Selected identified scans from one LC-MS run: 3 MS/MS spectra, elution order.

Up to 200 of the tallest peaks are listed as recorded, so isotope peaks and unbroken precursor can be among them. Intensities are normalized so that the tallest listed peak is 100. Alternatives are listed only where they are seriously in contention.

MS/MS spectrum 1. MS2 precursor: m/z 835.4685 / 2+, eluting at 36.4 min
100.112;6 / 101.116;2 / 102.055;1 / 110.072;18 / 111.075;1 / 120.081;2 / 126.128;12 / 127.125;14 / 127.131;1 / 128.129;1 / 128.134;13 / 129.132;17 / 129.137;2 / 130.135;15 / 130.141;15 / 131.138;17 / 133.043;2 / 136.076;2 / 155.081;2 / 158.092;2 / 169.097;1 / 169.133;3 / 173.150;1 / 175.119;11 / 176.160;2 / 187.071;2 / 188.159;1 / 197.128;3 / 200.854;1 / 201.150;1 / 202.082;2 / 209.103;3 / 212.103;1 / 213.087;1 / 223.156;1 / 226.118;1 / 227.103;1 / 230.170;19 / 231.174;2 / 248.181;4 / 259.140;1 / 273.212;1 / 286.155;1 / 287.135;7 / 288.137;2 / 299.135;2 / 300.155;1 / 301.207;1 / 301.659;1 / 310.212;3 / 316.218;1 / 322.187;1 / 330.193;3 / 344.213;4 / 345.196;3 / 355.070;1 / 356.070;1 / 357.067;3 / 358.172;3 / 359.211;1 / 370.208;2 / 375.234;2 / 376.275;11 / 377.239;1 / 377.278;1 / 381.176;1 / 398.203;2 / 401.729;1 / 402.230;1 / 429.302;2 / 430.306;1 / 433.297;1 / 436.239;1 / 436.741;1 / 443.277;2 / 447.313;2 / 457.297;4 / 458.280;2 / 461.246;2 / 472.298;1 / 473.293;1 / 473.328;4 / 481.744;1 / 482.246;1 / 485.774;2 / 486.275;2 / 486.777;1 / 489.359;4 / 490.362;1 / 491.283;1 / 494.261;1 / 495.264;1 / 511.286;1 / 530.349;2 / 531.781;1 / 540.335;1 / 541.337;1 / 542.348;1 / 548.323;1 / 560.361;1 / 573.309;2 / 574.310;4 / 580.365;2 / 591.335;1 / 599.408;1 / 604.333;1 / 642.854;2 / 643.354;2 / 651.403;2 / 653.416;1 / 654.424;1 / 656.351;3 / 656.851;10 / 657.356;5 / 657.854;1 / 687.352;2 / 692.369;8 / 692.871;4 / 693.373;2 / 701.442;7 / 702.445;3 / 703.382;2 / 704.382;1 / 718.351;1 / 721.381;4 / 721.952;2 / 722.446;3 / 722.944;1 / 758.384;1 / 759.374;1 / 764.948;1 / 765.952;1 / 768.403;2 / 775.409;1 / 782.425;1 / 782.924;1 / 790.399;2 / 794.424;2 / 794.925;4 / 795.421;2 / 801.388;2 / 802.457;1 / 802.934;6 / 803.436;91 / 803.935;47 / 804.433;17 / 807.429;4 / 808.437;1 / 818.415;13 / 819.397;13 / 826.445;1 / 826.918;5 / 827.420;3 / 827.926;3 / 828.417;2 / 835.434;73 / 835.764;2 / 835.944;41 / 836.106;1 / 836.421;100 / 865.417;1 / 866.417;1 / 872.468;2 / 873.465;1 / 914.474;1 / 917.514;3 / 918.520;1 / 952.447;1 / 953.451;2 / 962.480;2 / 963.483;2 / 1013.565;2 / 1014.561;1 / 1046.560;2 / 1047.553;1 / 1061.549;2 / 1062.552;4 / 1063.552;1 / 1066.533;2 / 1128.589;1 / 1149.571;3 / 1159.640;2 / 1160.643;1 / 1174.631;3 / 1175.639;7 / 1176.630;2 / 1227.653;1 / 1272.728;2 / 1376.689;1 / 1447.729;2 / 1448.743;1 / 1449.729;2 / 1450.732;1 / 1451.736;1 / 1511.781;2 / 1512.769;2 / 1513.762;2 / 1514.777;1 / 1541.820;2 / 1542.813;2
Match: SNPVLLESEPDLK(tmt), 0.90
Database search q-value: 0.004 | Stretches of unproven order: S1-N2, S8-E9
Identified fragments: imm E at 102.055; reporter ion at 126.128; reporter ion at 127.125; reporter ion at 127.131; reporter ion at 128.129; reporter ion at 128.134; reporter ion at 129.132; reporter ion at 129.137; reporter ion at 130.135; reporter ion at 130.141; reporter ion at 131.138; b2 at 202.082; intact tag at 230.170; intact tag iso1 at 231.174; b3 at 299.135; a4 at 370.208; y1 at 376.275; y1 iso1 at 377.278; b4-NH3 at 381.176; b4 at 398.203; y2 at 489.359; y2 iso1 at 490.362; b5-NH3 at 494.261; b5 at 511.286; y4 at 701.442; y4 iso1 at 702.445; y6 at 917.514; y6 iso1 at 918.520; y7 at 1046.560; b10 at 1066.533; y8 at 1159.640; y8 iso1 at 1160.643; y9 at 1272.728

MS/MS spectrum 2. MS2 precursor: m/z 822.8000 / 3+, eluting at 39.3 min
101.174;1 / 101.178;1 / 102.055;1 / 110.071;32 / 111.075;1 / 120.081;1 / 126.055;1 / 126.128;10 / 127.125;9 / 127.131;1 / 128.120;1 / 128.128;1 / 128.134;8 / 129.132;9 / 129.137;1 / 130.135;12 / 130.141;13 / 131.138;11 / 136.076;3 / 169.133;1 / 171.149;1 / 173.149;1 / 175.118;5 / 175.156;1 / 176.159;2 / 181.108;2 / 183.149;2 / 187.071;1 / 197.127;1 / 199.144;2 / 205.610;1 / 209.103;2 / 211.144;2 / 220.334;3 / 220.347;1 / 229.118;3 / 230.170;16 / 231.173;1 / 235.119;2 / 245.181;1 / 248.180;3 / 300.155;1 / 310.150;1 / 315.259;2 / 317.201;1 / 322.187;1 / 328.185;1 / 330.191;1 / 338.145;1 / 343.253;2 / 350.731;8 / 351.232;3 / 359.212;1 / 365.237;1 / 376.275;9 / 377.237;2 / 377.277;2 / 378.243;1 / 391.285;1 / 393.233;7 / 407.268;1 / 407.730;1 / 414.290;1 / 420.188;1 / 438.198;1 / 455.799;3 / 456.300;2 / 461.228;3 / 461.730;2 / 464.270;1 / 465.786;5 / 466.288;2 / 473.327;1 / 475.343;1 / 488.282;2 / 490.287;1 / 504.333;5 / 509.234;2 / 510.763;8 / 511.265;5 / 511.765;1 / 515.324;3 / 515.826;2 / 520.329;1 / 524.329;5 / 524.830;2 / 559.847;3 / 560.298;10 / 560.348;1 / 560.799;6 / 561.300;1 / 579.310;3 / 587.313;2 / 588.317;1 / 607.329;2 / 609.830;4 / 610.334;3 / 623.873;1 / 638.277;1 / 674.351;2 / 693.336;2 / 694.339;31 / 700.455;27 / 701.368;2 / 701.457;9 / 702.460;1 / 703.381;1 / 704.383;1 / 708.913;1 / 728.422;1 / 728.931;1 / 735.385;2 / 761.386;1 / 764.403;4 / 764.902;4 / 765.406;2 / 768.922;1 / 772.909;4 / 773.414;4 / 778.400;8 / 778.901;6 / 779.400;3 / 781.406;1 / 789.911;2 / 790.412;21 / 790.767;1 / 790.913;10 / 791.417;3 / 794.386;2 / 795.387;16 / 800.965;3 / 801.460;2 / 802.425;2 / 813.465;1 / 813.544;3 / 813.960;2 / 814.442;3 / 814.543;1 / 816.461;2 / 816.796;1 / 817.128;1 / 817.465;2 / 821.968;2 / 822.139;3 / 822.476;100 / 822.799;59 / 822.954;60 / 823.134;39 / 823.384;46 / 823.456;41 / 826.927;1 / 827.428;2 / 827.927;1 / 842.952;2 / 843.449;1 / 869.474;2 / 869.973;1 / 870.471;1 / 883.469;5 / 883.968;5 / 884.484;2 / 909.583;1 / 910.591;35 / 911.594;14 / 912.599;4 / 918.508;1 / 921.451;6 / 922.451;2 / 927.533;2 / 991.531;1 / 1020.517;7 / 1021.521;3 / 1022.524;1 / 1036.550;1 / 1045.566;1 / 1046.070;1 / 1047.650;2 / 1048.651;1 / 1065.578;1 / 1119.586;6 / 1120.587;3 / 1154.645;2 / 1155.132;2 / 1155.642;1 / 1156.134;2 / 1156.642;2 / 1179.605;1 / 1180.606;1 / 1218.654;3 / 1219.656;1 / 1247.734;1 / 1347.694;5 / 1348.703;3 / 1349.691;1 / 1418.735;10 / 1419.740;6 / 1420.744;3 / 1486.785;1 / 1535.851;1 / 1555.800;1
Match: (tmt)-FTEQGEVVVEAHPLPVQK(tmt) picked at isotope +1, 0.99
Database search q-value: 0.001 | Stretches of unproven order: T2-E3, G5-E6, P15-V16
Identified fragments: imm E at 102.055; imm H at 110.071; imm H iso1 at 111.075; imm F at 120.081; reporter ion at 126.128; reporter ion at 127.125; reporter ion at 127.131; reporter ion at 128.128; reporter ion at 128.134; reporter ion at 129.132; reporter ion at 129.137; reporter ion at 130.135; reporter ion at 130.141; reporter ion at 131.138; int PV-CO at 169.133; int VV-CO at 171.149; int AH-CO at 181.108; int PL-CO at 183.149; int GE at 187.071; int PV at 197.127; int VV at 199.144; int AH at 209.103; int PL at 211.144; int EV at 229.118; intact tag at 230.170; intact tag iso1 at 231.173; int HP at 235.119; int VEA at 300.155; int EVV at 328.185; int EAH at 338.145; y4²⁺ at 350.731; y4²⁺ iso1 at 351.232; y1 at 376.275; b1 at 377.237; y1 iso1 at 377.277; b1 iso1 at 378.243; int PLPV at 407.268; y6²⁺ at 455.799; y6²⁺ iso1 at 456.300; y2 at 504.333; y7²⁺ at 524.329; y7²⁺ iso1 at 524.830; y8²⁺ at 559.847; y8²⁺ iso1 at 560.348; b3 at 607.329; y4 at 700.455; y4 iso1 at 701.457; y4 iso2 at 702.460; b4 at 735.385; b12²⁺ at 778.400; b12²⁺ iso1 at 778.901; b12²⁺ iso2 at 779.400; y5 at 813.544; y5 iso1 at 814.543; precursor-H2O³⁺ at 816.461; precursor-H2O³⁺ iso1 at 816.796; precursor-H2O³⁺ iso2 at 817.128; precursor-H2O³⁺ iso3 at 817.465; b13²⁺ at 826.927; b13²⁺ iso1 at 827.428; b13²⁺ iso2 at 827.927; b14²⁺ at 883.469; b14²⁺ iso1 at 883.968; y6 at 910.591; y6 iso1 at 911.594; y6 iso2 at 912.599; b6 at 921.451; b6 iso1 at 922.451; b7 at 1020.517; b7 iso1 at 1021.521; b7 iso2 at 1022.524; b17-H2O²⁺ at 1036.550; b17²⁺ at 1045.566; b17²⁺ iso1 at 1046.070; y7 at 1047.650; y7 iso1 at 1048.651; b8 at 1119.586; b8 iso1 at 1120.587; b9 at 1218.654; b9 iso1 at 1219.656; y9 at 1247.734; b10 at 1347.694; b10 iso1 at 1348.703; b11 at 1418.735; b11 iso1 at 1419.740; b11 iso2 at 1420.744; b12 at 1555.800

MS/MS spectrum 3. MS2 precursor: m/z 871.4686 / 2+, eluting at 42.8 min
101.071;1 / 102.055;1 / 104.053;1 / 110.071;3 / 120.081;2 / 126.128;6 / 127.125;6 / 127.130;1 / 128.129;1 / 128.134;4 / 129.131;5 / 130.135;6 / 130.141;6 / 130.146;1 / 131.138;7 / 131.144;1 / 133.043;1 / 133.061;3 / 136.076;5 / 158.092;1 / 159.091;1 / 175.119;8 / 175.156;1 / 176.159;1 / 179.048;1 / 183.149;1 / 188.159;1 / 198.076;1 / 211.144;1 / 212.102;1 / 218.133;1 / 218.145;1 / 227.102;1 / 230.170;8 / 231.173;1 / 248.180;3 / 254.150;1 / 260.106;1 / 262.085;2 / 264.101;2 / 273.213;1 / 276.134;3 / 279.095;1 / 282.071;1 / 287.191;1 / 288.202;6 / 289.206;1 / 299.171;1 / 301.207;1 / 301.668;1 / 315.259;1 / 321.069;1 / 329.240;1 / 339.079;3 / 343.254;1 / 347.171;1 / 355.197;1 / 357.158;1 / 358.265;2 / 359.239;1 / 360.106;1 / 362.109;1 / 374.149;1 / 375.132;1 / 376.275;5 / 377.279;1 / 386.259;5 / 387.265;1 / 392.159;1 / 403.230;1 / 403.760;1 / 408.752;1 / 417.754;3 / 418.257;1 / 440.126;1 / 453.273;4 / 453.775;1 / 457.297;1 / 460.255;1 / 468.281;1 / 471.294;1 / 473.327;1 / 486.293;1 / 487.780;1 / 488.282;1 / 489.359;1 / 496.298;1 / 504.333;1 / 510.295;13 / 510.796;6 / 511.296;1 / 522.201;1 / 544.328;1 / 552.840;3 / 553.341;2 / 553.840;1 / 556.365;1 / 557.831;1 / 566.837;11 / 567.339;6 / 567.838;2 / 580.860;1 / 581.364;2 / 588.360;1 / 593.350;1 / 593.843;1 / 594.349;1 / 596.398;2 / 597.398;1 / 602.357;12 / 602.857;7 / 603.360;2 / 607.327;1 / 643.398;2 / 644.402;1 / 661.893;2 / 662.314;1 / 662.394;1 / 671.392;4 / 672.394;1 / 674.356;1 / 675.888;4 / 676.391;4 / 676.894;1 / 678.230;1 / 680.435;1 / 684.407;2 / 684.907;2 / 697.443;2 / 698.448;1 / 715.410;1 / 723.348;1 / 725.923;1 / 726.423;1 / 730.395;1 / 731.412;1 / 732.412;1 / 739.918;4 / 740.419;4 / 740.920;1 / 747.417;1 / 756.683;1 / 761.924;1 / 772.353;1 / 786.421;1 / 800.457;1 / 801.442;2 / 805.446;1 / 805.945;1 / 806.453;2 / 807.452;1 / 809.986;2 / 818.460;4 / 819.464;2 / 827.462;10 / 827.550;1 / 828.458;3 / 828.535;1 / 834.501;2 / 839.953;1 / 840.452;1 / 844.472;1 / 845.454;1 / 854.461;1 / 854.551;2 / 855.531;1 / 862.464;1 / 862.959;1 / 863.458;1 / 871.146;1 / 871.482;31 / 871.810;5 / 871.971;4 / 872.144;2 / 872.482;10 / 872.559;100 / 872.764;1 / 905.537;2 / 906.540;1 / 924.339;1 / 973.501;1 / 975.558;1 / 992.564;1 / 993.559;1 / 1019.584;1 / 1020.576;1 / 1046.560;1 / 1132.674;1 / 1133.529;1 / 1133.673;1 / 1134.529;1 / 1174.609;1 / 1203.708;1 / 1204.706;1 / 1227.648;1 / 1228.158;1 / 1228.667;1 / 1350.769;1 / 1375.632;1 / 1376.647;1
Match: (tmt)-GVPLTHANLAFQMN, 0.99
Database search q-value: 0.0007 | Termini: one end was not made by the enzyme | Stretches of unproven order: P3-L4
Identified fragments: imm Q at 101.071; imm M at 104.053; imm H at 110.071; imm F at 120.081; reporter ion at 126.128; reporter ion at 127.125; reporter ion at 127.130; reporter ion at 128.129; reporter ion at 128.134; reporter ion at 129.131; reporter ion at 130.135; reporter ion at 130.141; reporter ion at 130.146; reporter ion at 131.138; reporter ion at 131.144; y1 at 133.061; int PL-CO at 183.149; int PL at 211.144; intact tag at 230.170; intact tag iso1 at 231.173; int QM at 260.106; y2 at 264.101; int FQ at 276.134; b1 at 287.191; int ANL at 299.171; int AFQ at 347.171; a2 at 358.265; y3-H2O at 374.149; y3-NH3 at 375.132; b2 at 386.259; b2 iso1 at 387.265; y3 at 392.159; b7²⁺ at 453.273; b7²⁺ iso1 at 453.775; int LAFQ at 460.255; b8²⁺ at 510.295; b8²⁺ iso1 at 510.796; b8²⁺ iso2 at 511.296; y4-NH3 at 522.201; b9-H2O²⁺ at 557.831; b9²⁺ at 566.837; b9²⁺ iso1 at 567.339; b9²⁺ iso2 at 567.838; b10-H2O²⁺ at 593.350; b10-NH3²⁺ at 593.843; b10-NH3²⁺ iso1 at 594.349; b4 at 596.398; b4 iso1 at 597.398; b10²⁺ at 602.357; b10²⁺ iso1 at 602.857; b10²⁺ iso2 at 603.360; b11²⁺ at 675.888; b11²⁺ iso1 at 676.391; b11²⁺ iso2 at 676.894; b5 at 697.443; b5 iso1 at 698.448; y6 at 723.348; b12-NH3²⁺ at 731.412; b12²⁺ at 739.918; b12²⁺ iso1 at 740.419; b12²⁺ iso2 at 740.920; b13²⁺ at 805.446; b13²⁺ iso1 at 805.945; b6 at 834.501; precursor-H2O²⁺ at 862.464; precursor-NH3²⁺ at 862.959; precursor-NH3²⁺ iso1 at 863.458; b7 at 905.537; b7 iso1 at 906.540; b8 at 1019.584; b9 at 1132.674; b9 iso1 at 1133.673; b10 at 1203.708; b10 iso1 at 1204.706; b11 at 1350.769

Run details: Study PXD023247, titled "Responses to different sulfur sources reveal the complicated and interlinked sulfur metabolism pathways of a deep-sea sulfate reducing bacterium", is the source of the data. Biological source: Oceanidesulfovibrio marinus. Sample details: run type: fraction series; strain: CS1; material: cells. Cleaved with trypsin. Instrument: Q Exactive Plus (fragmentation by HCD).